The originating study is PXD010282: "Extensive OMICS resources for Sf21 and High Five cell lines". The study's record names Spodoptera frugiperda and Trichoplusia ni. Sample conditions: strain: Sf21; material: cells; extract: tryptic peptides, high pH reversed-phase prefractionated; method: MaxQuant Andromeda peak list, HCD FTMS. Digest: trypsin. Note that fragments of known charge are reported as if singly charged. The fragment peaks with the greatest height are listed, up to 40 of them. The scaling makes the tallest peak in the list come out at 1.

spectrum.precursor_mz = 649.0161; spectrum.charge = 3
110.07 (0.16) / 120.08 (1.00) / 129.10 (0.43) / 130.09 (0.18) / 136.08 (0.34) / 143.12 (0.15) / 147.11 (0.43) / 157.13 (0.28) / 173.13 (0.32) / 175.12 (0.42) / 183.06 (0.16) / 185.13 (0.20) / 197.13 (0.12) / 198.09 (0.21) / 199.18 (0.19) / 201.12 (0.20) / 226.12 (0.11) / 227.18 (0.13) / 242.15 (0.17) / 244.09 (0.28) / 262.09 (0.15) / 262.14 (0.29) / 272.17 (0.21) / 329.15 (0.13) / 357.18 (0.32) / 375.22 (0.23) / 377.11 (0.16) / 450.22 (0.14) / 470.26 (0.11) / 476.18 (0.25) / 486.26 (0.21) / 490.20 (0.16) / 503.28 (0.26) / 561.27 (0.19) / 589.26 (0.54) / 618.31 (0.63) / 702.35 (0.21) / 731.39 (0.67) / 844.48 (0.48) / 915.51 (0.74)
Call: VDNM(ox)IIQSIALLDQLDK
Confidence in the match: confident, 99%
Modified residues: oxidation on M4
Monoisotopic mass: 1944.0238 Da
Precursor mass error: +1.4 ppm
Explained intensity: 74%
Bond coverage: 12 of 16
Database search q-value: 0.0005
Measured neutral mass: 1944.026 Da
Order taken from the database: V1-N3, Q7-I9
What each peak is: y8 (915.51), y6 (731.39), y5 (618.31), b5 (589.26), y7 (844.48), y1-H2O (129.10), y1 (147.11), int(LDQ) (357.18), int(SI-CO) (173.13), y2 (262.14), int(DQ) (244.09), int(IA-CO) (157.13), y4 (503.28), b4 (476.18), y3 (375.22), b6 (702.35), y4-NH3 (486.26), int(SI) (201.12), int(IA) (185.13), int(II-CO) (199.18), a5 (561.27), y1-NH3 (130.09), int(IQ) (242.15), int(DNM(ox)) (377.11), int(DNM(ox)I) (490.20), int(NM(ox)) (262.09), b3 (329.15), int(II) (227.18), int(LLDQ) (470.26)